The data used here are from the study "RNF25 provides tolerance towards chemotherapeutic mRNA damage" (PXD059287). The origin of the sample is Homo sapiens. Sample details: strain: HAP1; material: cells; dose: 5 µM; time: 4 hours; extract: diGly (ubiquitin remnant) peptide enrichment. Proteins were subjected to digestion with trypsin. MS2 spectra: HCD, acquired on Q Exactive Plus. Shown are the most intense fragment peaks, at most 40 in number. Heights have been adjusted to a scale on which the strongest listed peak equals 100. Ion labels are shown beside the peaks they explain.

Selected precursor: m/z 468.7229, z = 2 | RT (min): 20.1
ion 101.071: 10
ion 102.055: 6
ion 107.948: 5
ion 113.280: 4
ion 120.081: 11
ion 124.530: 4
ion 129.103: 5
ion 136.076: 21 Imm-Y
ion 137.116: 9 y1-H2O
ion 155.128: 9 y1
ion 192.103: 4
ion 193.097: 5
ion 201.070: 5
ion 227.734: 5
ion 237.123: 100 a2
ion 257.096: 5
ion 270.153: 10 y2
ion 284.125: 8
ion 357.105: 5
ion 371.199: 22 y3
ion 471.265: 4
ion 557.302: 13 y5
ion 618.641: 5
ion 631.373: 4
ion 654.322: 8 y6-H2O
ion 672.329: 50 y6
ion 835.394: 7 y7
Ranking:
#1 TYDSVTDK[+8.0142] (99%)
Modified residues: a heavy SILAC label on K8 | Formula: C33[13C]6H61N7[15N]2O17 | Calculated mass: 935.4327 Da | Mass error: -1.6 ppm | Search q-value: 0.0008 | Organism: Homo sapiens | Observed mass: 935.431 Da